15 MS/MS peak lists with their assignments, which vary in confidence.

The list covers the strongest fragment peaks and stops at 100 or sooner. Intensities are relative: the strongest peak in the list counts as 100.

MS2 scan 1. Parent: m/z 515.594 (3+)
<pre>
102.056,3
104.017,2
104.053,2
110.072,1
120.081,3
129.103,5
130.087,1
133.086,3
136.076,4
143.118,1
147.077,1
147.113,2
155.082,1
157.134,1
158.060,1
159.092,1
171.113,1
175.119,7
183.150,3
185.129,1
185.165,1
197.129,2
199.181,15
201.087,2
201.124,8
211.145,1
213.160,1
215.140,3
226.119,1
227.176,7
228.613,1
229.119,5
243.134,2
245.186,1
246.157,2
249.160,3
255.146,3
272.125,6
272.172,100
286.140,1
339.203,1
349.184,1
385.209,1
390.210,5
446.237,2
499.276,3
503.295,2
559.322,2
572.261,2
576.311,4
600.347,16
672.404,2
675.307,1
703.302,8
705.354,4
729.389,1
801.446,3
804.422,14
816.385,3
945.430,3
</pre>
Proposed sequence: C(cam)R(me)SPGMLEPLGSAR
Conf.: 85%
Could also be: anything else, probability 15%
Modifications: carbamidomethylation on C1 and methylation on R2; Elemental formula: C63H109N21O20S2; Monoisotopic mass: 1543.7599 Da; Backbone bonds with an ion: 8 of 13; Protein: Serine/arginine repetitive matrix protein 2 (Srrm2, Q8BTI8)
Marked peaks:
| m/z | ion |
|---|---|
| 175.119 | y1 |
| 246.157 | y2 |
| 390.210 | y4 |
| 503.295 | y5 |
| 600.347 | y6 |
| 729.389 | y7 |
| 572.261 | b5 |
| 703.302 | b6 |
| 816.385 | b7 |
| 945.430 | b8 |
| 675.307 | a6 |
| 102.056 | imm E |
| 104.053 | imm M |

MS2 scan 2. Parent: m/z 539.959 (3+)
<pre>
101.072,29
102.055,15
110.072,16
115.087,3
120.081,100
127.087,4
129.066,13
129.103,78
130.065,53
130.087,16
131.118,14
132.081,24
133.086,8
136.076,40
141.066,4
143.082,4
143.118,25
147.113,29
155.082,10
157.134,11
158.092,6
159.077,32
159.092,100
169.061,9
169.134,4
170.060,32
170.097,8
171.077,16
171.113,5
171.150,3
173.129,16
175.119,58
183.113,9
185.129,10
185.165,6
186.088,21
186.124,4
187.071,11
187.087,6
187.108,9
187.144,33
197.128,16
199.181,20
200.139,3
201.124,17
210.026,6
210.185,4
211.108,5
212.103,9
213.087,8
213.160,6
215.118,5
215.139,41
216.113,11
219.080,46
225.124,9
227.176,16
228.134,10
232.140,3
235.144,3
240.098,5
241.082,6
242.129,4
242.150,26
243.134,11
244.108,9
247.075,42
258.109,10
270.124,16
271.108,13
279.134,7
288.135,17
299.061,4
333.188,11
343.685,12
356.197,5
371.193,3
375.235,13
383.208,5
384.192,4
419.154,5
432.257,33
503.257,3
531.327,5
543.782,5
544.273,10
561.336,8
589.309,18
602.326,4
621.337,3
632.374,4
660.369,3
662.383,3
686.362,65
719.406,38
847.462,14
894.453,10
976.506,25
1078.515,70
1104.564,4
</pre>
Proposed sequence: WTLLQEQGTK(cm)TVR
Conf.: 75%
Could also be: anything else, probability 25%
Marked peaks:
| m/z | ion |
|---|---|
| 175.119 | y1 |
| 375.235 | y3 |
| 561.336 | y4 |
| 662.383 | y5 |
| 719.406 | y6 |
| 847.462 | y7 |
| 976.506 | y8 |
| 1104.564 | y9 |
| 288.135 | b2 |
| 158.092 | y1-NH3 |
| 543.782 | y9-H2O++ |
| 544.273 | y9-NH3++ |
| 270.124 | b2-H2O |
| 383.208 | b3-H2O |
| 101.072 | imm Q |
| 102.055 | imm E |
| 159.092 | imm W |

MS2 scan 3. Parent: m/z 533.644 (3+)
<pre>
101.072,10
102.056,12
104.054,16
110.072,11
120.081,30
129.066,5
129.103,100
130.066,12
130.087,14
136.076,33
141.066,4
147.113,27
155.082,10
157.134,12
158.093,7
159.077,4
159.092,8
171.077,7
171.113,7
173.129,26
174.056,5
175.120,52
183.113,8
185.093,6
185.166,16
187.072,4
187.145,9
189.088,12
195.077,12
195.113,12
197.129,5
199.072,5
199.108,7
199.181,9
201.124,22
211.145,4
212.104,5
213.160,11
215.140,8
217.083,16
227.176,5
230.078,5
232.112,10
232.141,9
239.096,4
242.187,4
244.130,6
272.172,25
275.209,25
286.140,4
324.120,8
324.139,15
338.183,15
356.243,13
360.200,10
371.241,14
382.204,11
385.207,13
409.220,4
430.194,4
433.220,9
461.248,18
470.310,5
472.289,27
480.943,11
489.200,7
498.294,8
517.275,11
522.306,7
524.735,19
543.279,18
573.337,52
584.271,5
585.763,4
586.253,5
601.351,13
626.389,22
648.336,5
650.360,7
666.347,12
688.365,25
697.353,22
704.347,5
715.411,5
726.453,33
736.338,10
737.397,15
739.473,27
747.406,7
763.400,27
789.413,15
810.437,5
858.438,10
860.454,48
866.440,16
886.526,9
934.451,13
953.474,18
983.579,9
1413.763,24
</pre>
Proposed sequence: LKVLDGIPPP(ox)YDKK
Conf.: 65%
Could also be: anything else, probability 35%
Marked peaks:
| m/z | ion |
|---|---|
| 147.113 | y1 |
| 275.209 | y2 |
| 666.347 | y5 |
| 763.400 | y6 |
| 382.204 | y6++ |
| 860.454 | y7 |
| 242.187 | b2 |
| 626.389 | b6 |
| 739.473 | b7 |
| 129.103 | y1-H2O |
| 130.087 | y1-NH3 |
| 648.336 | y5-H2O |
| 136.076 | imm Y |

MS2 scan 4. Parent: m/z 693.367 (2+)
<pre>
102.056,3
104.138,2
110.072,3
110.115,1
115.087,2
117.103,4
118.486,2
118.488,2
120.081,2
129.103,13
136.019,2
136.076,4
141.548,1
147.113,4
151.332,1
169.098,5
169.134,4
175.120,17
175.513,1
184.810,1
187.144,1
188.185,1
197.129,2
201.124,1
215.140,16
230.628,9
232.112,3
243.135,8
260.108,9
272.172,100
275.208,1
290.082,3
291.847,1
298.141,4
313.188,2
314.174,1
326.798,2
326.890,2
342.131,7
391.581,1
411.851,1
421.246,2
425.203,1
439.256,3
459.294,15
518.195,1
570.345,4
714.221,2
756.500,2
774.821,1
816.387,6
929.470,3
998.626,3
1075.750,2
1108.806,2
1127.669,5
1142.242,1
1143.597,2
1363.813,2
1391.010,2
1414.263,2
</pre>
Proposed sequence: ELLTLDEK(cam)DPR
Conf.: 15%
Could also be: ELLTLD(cam)EKDPR, probability 15%; ELLTLDEKD(cam)PR, probability 15%; ELLTLDE(cam)KDPR, probability 15%; anything else, probability 40%
These differ only in where the modification sits.
Marked peaks (first sequence):
| m/z | ion |
|---|---|
| 175.120 | y1 |
| 272.172 | y2 |
| 816.387 | y6 |
| 929.470 | y7 |
| 1143.597 | y9 |
| 243.135 | b2 |
| 439.256 | b4-H2O |
| 102.056 | a1 |
| 215.140 | a2 |

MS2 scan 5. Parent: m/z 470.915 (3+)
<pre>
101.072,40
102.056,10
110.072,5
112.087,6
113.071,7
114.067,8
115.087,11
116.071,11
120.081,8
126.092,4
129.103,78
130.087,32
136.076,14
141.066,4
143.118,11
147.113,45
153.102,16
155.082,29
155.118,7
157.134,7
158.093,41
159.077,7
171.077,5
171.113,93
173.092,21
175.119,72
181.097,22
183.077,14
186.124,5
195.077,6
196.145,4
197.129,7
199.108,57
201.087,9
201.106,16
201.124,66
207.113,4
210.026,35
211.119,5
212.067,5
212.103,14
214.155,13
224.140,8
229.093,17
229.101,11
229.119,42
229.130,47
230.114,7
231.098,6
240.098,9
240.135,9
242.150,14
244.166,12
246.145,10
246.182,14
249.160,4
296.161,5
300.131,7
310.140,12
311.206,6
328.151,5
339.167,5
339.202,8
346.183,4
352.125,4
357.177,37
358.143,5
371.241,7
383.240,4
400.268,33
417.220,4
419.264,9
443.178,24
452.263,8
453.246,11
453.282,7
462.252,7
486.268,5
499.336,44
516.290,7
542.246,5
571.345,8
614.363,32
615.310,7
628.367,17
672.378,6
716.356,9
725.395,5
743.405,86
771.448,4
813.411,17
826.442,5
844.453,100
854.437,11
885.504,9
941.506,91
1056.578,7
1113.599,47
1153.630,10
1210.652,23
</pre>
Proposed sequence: EAPPMEKPE(cam)VVK
Conf.: 25%
Could also be: EAPPMEK(cam)PEVVK, probability 5%; EAPPME(cam)KPEVVK, probability 5%; anything else, probability 65%
These differ only in where the modification sits.
Marked peaks (first sequence):
| m/z | ion |
|---|---|
| 147.113 | y1 |
| 246.182 | y2 |
| 628.367 | y5 |
| 885.504 | y7 |
| 1113.599 | y9 |
| 1210.652 | y10 |
| 201.087 | b2 |
| 129.103 | y1-H2O |
| 130.087 | y1-NH3 |
| 183.077 | b2-H2O |
| 102.056 | a1 |
| 173.092 | a2 |

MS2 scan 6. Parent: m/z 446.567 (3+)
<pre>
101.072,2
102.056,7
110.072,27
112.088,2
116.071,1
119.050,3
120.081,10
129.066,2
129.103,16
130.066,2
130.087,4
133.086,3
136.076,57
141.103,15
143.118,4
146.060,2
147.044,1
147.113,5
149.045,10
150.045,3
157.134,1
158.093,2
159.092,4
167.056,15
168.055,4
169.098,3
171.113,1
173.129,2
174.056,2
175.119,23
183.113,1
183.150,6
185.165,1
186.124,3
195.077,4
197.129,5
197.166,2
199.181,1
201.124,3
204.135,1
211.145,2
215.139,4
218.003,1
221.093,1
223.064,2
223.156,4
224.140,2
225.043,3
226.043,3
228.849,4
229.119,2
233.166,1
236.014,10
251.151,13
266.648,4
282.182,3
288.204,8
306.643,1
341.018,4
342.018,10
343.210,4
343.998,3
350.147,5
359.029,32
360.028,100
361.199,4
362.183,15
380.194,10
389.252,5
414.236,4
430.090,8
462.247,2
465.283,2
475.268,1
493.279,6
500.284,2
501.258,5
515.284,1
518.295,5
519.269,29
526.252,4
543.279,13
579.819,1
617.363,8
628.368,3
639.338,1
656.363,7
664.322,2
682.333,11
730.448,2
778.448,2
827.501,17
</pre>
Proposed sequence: K(cam)LDELYGTWR
Conf.: 40%
Could also be: (cam)-KLDELYGTWR, probability 25%; KLD(cam)ELYGTWR, probability 5%; anything else, probability 30%
These differ only in where the modification sits.
Marked peaks (first sequence):
| m/z | ion |
|---|---|
| 175.119 | y1 |
| 361.199 | y2 |
| 462.247 | y3 |
| 519.269 | y4 |
| 682.333 | y5 |
| 414.236 | b3 |
| 543.279 | b4 |
| 656.363 | b5 |
| 158.093 | y1-NH3 |
| 501.258 | y4-H2O |
| 664.322 | y5-H2O |
| 282.182 | b2-NH3 |
| 141.103 | b2-H2O++ |
| 526.252 | b4-NH3 |
| 639.338 | b5-NH3 |
| 515.284 | a4 |
| 628.368 | a5 |
| 102.056 | imm E |
| 112.088 | imm R-NH3 |
| 136.076 | imm Y |
| 159.092 | imm W |

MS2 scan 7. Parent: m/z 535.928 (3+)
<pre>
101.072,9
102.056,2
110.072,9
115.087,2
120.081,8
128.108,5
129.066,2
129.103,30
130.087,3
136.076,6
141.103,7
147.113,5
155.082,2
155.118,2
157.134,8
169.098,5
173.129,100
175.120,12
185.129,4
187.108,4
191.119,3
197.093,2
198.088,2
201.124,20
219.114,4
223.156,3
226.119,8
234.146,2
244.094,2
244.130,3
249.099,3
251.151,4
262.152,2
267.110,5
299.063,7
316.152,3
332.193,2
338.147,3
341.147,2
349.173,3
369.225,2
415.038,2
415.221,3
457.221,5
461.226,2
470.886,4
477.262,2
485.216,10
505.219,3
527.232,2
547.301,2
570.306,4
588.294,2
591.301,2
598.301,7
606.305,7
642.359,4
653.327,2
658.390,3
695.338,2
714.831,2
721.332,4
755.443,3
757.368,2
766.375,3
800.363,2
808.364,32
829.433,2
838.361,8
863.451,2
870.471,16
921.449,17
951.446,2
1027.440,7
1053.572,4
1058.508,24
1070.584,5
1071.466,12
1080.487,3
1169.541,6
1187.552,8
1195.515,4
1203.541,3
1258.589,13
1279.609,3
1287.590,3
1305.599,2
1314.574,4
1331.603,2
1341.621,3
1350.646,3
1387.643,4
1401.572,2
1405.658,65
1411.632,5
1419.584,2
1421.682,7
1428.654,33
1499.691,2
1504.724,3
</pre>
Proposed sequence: TVFAEHISDEC(cam)K(me)R
Conf.: 80%
Could also be: TVFAEHISDE(me)C(cam)KR, probability 10%
These differ only in where the modification sits.
Protein: Large ribosomal subunit protein uL3 (Rpl3, P27659)
Marked peaks (first sequence):
| m/z | ion |
|---|---|
| 175.120 | y1 |
| 477.262 | y3 |
| 606.305 | y4 |
| 721.332 | y5 |
| 808.364 | y6 |
| 921.449 | y7 |
| 461.226 | y7++ |
| 1058.508 | y8 |
| 1187.552 | y9 |
| 1258.589 | y10 |
| 1405.658 | y11 |
| 1504.724 | y12 |
| 201.124 | b2 |
| 588.294 | y4-H2O |
| 1169.541 | y9-H2O |
| 1387.643 | y11-H2O |
| 173.129 | a2 |
| 191.119 | int. FA-CO |
| 219.114 | int. FA |
| 223.156 | int. HI-CO |
| 249.099 | int. EH-H2O |
| 251.151 | int. HI |
| 267.110 | int. EH |
| 316.152 | int. ISD |
| 338.147 | int. AEH |
| 485.216 | int. FAEH |
| 102.056 | imm E |
| 110.072 | imm H |
| 120.081 | imm F |

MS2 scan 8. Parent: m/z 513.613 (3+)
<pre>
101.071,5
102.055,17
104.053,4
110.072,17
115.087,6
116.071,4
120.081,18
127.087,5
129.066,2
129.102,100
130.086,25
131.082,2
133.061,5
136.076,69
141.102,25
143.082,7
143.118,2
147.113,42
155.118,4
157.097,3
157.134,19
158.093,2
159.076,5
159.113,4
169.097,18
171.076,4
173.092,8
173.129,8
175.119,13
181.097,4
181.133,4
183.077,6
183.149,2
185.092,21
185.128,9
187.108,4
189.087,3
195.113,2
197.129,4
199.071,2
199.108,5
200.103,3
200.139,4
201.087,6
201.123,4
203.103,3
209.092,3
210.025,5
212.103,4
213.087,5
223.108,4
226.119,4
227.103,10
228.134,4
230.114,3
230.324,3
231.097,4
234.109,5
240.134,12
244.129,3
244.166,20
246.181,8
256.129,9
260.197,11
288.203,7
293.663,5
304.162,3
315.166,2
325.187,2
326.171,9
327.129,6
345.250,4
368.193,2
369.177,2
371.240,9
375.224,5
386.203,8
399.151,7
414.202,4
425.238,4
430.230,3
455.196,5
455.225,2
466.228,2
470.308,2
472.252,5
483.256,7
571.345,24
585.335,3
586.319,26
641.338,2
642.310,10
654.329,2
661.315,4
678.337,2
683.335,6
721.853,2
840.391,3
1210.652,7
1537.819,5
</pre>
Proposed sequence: K(cam)EAPPMEKPEVVK
Conf.: 35%
Could also be: KE(cam)APPMEKPEVVK, probability 30%; (cam)-KEAPPMEKPEVVK, probability 5%; anything else, probability 30%
These differ only in where the modification sits.
Marked peaks (first sequence):
| m/z | ion |
|---|---|
| 147.113 | y1 |
| 246.181 | y2 |
| 345.250 | y3 |
| 173.129 | y3++ |
| 571.345 | y5 |
| 315.166 | b2 |
| 386.203 | b3 |
| 483.256 | b4 |
| 840.391 | b7 |
| 129.102 | y1-H2O |
| 130.086 | y1-NH3 |
| 368.193 | b3-H2O |
| 369.177 | b3-NH3 |
| 185.092 | b3-NH3++ |
| 466.228 | b4-NH3 |
| 102.055 | imm E |
| 104.053 | imm M |

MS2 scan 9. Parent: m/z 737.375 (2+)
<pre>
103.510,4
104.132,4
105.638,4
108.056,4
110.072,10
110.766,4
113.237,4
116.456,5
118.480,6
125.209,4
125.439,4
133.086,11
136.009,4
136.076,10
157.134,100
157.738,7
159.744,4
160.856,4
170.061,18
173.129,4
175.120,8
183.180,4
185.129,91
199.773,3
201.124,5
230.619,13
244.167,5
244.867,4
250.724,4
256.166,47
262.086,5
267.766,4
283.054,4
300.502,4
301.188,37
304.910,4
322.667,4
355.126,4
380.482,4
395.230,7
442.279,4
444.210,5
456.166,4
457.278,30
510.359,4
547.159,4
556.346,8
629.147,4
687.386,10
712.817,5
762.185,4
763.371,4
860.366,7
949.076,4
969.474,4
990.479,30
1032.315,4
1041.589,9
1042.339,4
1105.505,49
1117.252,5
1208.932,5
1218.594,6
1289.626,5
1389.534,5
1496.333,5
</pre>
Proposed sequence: ALALDC(cam)E(me)MVGVGPK
Conf.: 90%
Modifications: carbamidomethylation on C6 and methylation on E7; Elemental formula: C63H108N16O20S2; Monoisotopic mass: 1472.7367 Da; Backbone bonds with an ion: 9 of 13; Protein: RNA exonuclease 4 (Rexo4, Q6PAQ4)
Marked peaks:
| m/z | ion |
|---|---|
| 244.167 | y2 |
| 301.188 | y3 |
| 457.278 | y5 |
| 556.346 | y6 |
| 687.386 | y7 |
| 990.479 | y9 |
| 1105.505 | y10 |
| 1218.594 | y11 |
| 1289.626 | y12 |
| 185.129 | b2 |
| 256.166 | b3 |
| 157.134 | a2 |

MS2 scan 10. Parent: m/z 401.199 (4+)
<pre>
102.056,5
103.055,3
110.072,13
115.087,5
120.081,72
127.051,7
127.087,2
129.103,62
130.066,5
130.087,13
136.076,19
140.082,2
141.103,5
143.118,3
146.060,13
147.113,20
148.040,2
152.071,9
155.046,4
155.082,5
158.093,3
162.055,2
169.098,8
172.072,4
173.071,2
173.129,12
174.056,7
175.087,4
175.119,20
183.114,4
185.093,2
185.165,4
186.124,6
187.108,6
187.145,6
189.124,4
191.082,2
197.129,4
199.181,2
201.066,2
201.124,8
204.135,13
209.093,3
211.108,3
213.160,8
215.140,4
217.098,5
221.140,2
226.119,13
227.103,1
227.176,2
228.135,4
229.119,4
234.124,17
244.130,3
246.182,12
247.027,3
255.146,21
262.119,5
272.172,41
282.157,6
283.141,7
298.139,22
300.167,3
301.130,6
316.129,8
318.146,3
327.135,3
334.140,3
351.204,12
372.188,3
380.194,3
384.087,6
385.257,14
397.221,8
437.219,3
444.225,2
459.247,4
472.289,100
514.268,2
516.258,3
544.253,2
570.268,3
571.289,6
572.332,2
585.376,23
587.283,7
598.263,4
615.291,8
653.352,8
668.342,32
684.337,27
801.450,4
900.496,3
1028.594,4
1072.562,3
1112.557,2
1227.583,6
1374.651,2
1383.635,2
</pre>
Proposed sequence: INFDKYHP(ox)GYFGK
Conf.: 70%
Could also be: anything else, probability 30%
Marked peaks:
| m/z | ion |
|---|---|
| 147.113 | y1 |
| 204.135 | y2 |
| 351.204 | y3 |
| 514.268 | y4 |
| 571.289 | y5 |
| 684.337 | y6 |
| 1112.557 | y9 |
| 1227.583 | y10 |
| 1374.651 | y11 |
| 228.135 | b2 |
| 516.258 | b8++ |
| 129.103 | y1-H2O |
| 130.087 | y1-NH3 |
| 186.124 | y2-H2O |
| 187.108 | y2-NH3 |
| 211.108 | b2-NH3 |
| 334.140 | int. P(ox)GY |
| 544.253 | int. DKYH |
| 110.072 | imm H |
| 120.081 | imm F |
| 136.076 | imm Y |

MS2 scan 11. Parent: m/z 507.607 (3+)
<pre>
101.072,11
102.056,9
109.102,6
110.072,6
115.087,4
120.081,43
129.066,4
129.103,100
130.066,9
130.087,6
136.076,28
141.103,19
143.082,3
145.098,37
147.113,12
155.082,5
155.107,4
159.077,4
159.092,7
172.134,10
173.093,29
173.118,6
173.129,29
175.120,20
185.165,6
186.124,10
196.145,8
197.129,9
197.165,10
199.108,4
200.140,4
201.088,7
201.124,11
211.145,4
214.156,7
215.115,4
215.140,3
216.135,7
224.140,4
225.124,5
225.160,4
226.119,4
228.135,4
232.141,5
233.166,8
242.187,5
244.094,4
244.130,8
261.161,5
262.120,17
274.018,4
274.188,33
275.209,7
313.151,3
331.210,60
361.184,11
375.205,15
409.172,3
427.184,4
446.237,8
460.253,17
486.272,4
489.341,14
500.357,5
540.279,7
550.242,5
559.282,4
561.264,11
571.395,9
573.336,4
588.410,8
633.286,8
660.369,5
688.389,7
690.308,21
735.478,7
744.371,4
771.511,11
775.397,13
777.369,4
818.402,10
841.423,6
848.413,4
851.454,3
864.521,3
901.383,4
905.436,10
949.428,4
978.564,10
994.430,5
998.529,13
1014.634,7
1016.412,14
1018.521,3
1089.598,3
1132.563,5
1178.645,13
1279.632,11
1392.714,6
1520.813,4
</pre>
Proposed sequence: KLFNLSKEDD(cam)VR
Conf.: 50%
Could also be: anything else, probability 50%
Marked peaks:
| m/z | ion |
|---|---|
| 175.120 | y1 |
| 274.188 | y2 |
| 446.237 | y3 |
| 561.264 | y4 |
| 690.308 | y5 |
| 818.402 | y6 |
| 905.436 | y7 |
| 1018.521 | y8 |
| 1132.563 | y9 |
| 1279.632 | y10 |
| 1392.714 | y11 |
| 242.187 | b2 |
| 225.160 | b2-NH3 |
| 186.124 | b3-H2O++ |
| 486.272 | b4-NH3 |
| 1520.813 | parent |
| 102.056 | imm E |
| 120.081 | imm F |

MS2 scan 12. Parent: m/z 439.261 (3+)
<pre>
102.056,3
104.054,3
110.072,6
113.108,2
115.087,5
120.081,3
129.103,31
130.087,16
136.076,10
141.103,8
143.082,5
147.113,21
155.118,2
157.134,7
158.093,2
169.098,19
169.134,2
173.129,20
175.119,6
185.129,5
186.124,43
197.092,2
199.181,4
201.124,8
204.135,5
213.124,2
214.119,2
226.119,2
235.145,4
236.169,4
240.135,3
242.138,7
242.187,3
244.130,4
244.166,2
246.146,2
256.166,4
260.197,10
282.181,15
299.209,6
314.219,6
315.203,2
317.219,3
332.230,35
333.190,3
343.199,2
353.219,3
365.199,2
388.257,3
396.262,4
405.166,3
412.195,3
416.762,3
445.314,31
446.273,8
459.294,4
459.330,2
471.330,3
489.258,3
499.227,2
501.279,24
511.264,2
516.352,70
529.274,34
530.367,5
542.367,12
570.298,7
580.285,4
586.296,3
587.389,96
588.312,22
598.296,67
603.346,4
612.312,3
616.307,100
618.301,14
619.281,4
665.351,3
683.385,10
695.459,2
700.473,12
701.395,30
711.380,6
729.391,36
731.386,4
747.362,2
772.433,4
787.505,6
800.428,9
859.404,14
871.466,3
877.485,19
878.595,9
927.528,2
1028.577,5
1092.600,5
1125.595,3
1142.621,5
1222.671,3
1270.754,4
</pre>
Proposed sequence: ERSGVSLAALK(cam)K
Conf.: 75%
Could also be: anything else, probability 25%
Marked peaks:
| m/z | ion |
|---|---|
| 147.113 | y1 |
| 332.230 | y2 |
| 445.314 | y3 |
| 516.352 | y4 |
| 587.389 | y5 |
| 700.473 | y6 |
| 787.505 | y7 |
| 529.274 | b5 |
| 616.307 | b6 |
| 729.391 | b7 |
| 365.199 | b7++ |
| 800.428 | b8 |
| 871.466 | b9 |
| 129.103 | y1-H2O |
| 130.087 | y1-NH3 |
| 314.219 | y2-H2O |
| 315.203 | y2-NH3 |
| 412.195 | b4-H2O |
| 511.264 | b5-H2O |
| 598.296 | b6-H2O |
| 711.380 | b7-H2O |
| 102.056 | a1 |
| 501.279 | a5 |
| 588.312 | a6 |
| 701.395 | a7 |
| 772.433 | a8 |
| 115.087 | int. AA-CO |
| 143.082 | int. AA |
| 157.134 | int. LA-CO |
| 173.129 | int. SL-CO |
| 185.129 | int. LA |
| 201.124 | int. SL |
| 226.119 | int. SGV-H2O |
| 244.130 | int. SGV |
| 256.166 | int. LAA |
| 299.209 | int. LK(cam) |
| 343.199 | int. SLAA |

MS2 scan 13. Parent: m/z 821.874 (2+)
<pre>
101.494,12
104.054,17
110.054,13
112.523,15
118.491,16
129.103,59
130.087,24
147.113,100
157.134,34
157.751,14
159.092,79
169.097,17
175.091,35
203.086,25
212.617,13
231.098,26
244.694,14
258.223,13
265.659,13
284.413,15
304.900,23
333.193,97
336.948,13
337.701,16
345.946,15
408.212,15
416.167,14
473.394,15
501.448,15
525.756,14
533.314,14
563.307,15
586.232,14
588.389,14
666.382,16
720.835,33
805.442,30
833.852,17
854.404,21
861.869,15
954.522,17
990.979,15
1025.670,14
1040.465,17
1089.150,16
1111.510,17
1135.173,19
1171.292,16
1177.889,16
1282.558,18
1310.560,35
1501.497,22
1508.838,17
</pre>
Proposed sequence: MATEVAADALGEEWK plus a sodium ion in place of a proton (+21.982 Da), site not determined
Conf.: 40%
Could also be: anything else, probability 60%
Marked peaks:
| m/z | ion |
|---|---|
| 147.113 | y1 |
| 333.193 | y2 |
| 854.404 | y7 |
| 1040.465 | y9 |
| 1111.510 | y10 |
| 720.835 | y13++ |
| 203.086 | b2 |
| 1310.560 | b13 |
| 129.103 | y1-H2O |
| 130.087 | y1-NH3 |
| 175.091 | a2 |
| 1282.558 | a13 |
| 231.098 | int. TE |
| 104.054 | imm M |
| 159.092 | imm W |

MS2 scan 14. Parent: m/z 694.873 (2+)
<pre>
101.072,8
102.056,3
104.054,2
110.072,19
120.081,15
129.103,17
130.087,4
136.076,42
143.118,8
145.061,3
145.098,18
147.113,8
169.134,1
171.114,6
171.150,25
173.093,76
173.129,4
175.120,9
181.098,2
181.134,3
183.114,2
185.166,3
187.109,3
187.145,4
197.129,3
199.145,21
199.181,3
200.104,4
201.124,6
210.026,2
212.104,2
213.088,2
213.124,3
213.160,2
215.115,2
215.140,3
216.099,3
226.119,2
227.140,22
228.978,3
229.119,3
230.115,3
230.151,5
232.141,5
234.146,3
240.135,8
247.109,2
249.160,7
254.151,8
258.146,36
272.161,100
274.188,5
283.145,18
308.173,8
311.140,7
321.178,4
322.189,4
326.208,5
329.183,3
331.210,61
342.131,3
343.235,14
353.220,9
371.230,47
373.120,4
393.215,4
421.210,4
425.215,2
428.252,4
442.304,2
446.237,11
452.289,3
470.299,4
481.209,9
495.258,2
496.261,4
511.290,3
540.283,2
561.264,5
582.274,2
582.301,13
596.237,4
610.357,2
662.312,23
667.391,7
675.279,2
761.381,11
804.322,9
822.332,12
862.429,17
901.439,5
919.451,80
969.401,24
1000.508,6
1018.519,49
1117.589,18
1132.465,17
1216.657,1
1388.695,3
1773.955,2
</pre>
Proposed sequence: TAVVVGTVTDD(cam)VR
Conf.: 25%
Could also be: anything else, probability 75%
Marked peaks:
| m/z | ion |
|---|---|
| 175.120 | y1 |
| 274.188 | y2 |
| 446.237 | y3 |
| 561.264 | y4 |
| 662.312 | y5 |
| 761.381 | y6 |
| 862.429 | y7 |
| 919.451 | y8 |
| 1018.519 | y9 |
| 1117.589 | y10 |
| 1216.657 | y11 |
| 173.093 | b2 |
| 272.161 | b3 |
| 371.230 | b4 |
| 470.299 | b5 |
| 901.439 | y8-H2O |
| 1000.508 | y9-H2O |
| 254.151 | b3-H2O |
| 353.220 | b4-H2O |
| 452.289 | b5-H2O |
| 610.357 | b7-H2O |
| 145.098 | a2 |
| 343.235 | a4 |
| 442.304 | a5 |
| 143.118 | int. AV-CO |
| 171.114 | int. AV |
| 171.150 | int. VV-CO |
| 173.129 | int. TV-CO |
| 183.114 | int. TV-H2O |
| 199.145 | int. VV |
| 201.124 | int. TV |
| 240.135 | int. VGT-H2O |
| 258.146 | int. VGT |

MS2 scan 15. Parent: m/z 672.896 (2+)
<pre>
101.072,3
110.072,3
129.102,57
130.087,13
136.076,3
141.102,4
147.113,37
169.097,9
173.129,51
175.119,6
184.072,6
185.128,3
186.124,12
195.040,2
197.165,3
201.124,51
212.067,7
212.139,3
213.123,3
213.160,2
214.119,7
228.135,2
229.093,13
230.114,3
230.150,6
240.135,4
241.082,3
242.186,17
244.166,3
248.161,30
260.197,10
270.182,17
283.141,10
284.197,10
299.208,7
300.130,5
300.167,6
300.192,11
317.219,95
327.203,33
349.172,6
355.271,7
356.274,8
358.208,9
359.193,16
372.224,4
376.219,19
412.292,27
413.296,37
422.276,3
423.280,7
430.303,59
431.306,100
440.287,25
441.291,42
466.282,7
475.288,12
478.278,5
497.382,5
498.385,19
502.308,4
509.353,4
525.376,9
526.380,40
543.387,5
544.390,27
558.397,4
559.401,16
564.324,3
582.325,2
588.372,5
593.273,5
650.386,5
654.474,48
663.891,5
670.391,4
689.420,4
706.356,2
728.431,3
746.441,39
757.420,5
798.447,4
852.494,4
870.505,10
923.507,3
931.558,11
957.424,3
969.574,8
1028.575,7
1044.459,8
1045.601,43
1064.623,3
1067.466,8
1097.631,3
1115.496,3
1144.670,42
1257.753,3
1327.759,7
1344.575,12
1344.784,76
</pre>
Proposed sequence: SLVNK(cam)GTLVQTK
Conf.: 90%
Modifications: carbamidomethylation on K5; Elemental formula: C58H105N17O19; Monoisotopic mass: 1343.7773 Da; Backbone bonds with an ion: 11 of 11; Protein: Histone H1.1 (H1-1, P43275)
Marked peaks:
| m/z | ion |
|---|---|
| 147.113 | y1 |
| 248.161 | y2 |
| 376.219 | y3 |
| 475.288 | y4 |
| 588.372 | y5 |
| 689.420 | y6 |
| 746.441 | y7 |
| 931.558 | y8 |
| 466.282 | y8++ |
| 1045.601 | y9 |
| 1144.670 | y10 |
| 1257.753 | y11 |
| 201.124 | b2 |
| 300.192 | b3 |
| 757.420 | b7 |
| 870.505 | b8 |
| 969.574 | b9 |
| 1097.631 | b10 |
| 129.102 | y1-H2O |
| 130.087 | y1-NH3 |
| 230.150 | y2-H2O |
| 358.208 | y3-H2O |
| 359.193 | y3-NH3 |
| 728.431 | y7-H2O |
| 1028.575 | y9-NH3 |
| 564.324 | y10-NH3++ |
| 582.325 | b5-NH3 |
| 852.494 | b8-H2O |
| 173.129 | a2 |
| 663.891 | parent-H2O++ |
| 1344.784 | parent |
| 327.203 | int. LVN |
| 101.072 | imm Q |

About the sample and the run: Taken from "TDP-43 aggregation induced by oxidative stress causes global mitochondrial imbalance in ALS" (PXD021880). The sample was obtained from Mus musculus. Digestion enzyme: trypsin. The mass spectrometer was Q Exactive HF. Multiply charged fragments may be listed at their singly charged m/z, since the data were charge-deconvoluted.